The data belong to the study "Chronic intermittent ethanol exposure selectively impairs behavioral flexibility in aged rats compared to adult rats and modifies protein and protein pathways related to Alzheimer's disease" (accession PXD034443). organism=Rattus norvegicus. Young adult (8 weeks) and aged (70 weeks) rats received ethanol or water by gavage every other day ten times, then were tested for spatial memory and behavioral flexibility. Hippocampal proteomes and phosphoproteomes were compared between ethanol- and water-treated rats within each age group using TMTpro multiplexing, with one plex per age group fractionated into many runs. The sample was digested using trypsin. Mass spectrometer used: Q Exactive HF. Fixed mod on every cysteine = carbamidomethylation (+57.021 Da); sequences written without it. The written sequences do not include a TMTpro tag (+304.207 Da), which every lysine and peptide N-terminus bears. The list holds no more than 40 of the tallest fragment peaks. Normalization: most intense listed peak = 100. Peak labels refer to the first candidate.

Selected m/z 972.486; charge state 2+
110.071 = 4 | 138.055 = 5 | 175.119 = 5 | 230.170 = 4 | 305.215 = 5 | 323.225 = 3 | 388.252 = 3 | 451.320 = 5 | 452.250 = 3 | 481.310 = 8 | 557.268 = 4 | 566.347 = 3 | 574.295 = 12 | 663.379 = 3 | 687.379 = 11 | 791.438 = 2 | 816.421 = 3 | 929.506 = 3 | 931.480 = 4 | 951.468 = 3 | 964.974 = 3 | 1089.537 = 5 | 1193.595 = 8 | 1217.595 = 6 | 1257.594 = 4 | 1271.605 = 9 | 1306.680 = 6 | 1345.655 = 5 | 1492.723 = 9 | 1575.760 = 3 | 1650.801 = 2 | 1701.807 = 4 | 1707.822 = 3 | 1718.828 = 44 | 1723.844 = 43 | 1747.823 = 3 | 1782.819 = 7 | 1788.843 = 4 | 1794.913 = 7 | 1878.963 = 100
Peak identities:
175.12  y(1)
305.22  tag ion
452.25  b(1)
557.27  y(5)-NH3
574.30  y(5)
663.38  b(3)-CH4SO
687.38  y(6)
791.44  b(4)-CH4SO
816.42  y(7)
929.51  y(8)
951.47  b(5)-CH4SO
1089.54  y(9)
1193.60  b(7)-CH4SO
1217.60  y(10)
1257.59  b(7)
1306.68  b(8)-CH4SO
1345.66  y(11)
1492.72  y(12)
Sequences that fit:
- M[Oxidation]FQQCLELPSQSR (0.99)
Chemical formula: C76[13C]7H135N21[15N]2O26S2; Share of listed intensity explained: 27%; Bond coverage: 9 of 12; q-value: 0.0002; From protein: Nck-associated protein 1 (Nckap1, P55161); Order not shown by the fragments: P9-S12